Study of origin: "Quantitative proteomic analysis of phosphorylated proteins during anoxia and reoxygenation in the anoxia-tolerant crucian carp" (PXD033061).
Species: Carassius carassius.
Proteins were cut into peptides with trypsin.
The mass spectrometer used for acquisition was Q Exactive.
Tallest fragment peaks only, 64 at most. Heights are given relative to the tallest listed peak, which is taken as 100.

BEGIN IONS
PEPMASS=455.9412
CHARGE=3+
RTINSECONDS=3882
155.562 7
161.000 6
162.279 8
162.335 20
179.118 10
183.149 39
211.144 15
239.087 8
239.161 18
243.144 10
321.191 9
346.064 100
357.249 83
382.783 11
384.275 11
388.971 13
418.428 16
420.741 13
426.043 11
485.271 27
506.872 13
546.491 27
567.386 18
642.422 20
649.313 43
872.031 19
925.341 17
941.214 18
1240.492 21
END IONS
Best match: NKLEISNPIPIK
Probability: 0.90
Modifications: none; Theoretical neutral mass: 1364.8028 Da; Intensity explained: 22%; Measured neutral mass: 1364.802 Da; Stretches of unproven order: N1-K2, L3-E4, I5-N7, P8-I9, P10-K12
Matched peaks: b2 243.144 | y3 357.249 | b4 485.271 | y5 567.386